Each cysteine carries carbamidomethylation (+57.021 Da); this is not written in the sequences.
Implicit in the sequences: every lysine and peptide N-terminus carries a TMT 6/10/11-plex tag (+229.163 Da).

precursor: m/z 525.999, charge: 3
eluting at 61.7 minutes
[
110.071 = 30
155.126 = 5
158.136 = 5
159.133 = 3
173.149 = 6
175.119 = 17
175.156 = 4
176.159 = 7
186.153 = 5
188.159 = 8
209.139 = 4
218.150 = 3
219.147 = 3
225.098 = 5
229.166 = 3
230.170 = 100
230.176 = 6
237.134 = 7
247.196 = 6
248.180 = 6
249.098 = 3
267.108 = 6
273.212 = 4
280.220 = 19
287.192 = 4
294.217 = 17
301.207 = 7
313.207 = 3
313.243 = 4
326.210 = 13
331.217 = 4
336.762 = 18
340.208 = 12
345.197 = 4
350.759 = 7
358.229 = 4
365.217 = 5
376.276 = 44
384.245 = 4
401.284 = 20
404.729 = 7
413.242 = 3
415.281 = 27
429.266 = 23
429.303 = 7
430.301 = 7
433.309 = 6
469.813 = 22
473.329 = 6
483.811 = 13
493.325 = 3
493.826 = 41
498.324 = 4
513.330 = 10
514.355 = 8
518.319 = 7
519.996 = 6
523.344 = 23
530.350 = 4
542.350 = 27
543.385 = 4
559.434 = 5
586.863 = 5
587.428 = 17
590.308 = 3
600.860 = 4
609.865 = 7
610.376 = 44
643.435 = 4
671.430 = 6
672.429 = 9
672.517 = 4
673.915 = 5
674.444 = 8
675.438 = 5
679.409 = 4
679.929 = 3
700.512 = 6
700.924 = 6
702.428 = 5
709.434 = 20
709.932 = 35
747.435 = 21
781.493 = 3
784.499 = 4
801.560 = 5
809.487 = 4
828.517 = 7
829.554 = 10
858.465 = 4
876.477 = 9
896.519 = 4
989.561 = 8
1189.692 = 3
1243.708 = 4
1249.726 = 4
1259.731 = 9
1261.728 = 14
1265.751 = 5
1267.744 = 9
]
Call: KIEHSFK - 0.99
Mods: only the fixed ones | Calculated mass: 1574.9753 Da | Intensity explained: 40% | Bonds covered: 6 of 6 | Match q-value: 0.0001 | Order not fixed by the main ion series: none
Fragment matches: 376.28 -> y1, 523.34 -> y2, 610.38 -> y3, 747.44 -> y4, 876.48 -> y5, 989.56 -> y6, 587.43 -> b1, 294.22 -> b1 2+, 700.51 -> b2, 350.76 -> b2 2+, 829.55 -> b3, 415.28 -> b3 2+, 483.81 -> b4 2+, 600.86 -> b6 2+, 365.22 -> y4-H2O 2+, 858.47 -> y5-H2O, 518.32 -> b5-H2O 2+, 559.43 -> a1, 672.52 -> a2, 801.56 -> a3, 520.00 -> p-H2O 3+, 110.07 -> Imm-H, 230.17 -> whole tag

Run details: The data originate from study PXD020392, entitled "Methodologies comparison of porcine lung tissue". The sample derives from Sus scrofa domesticus. The peptides result from digestion with trypsin. The instrument in this experiment was Orbitrap Fusion Lumos; ions were fragmented by HCD.